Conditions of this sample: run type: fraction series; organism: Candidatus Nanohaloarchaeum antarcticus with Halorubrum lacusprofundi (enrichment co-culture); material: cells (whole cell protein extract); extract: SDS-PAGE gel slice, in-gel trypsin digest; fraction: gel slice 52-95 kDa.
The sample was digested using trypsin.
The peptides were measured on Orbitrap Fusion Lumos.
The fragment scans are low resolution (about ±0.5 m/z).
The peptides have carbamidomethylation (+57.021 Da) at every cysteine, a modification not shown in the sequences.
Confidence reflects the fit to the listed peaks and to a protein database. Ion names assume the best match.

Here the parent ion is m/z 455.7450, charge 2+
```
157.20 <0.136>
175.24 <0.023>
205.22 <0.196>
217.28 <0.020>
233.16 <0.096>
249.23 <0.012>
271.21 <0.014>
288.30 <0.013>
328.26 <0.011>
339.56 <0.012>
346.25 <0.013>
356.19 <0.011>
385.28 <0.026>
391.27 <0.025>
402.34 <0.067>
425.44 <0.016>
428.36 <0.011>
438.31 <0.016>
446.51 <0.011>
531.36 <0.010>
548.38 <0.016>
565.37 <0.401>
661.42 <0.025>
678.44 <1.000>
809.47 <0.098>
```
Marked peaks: 175.24 = y1 | 288.30 = y2 | 402.34 = y3 | 565.37 = y4 | 678.44 = y5 | 809.47 = y6 | 233.16 = b2 | 346.25 = b3 | 157.20 = y1-H2O | 385.28 = y3-NH3 | 661.42 = y5-NH3 | 328.26 = b3-H2O | 205.22 = a2
Proposed sequence: TMLYNIR - almost certain, 99%
Modifications: none; Elemental formula: C40H67N11O11S; Calculated monoisotopic mass: 909.4742 Da; Explained intensity: 92%; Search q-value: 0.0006; Measured neutral mass: 909.475 Da; Stretches of unproven order: none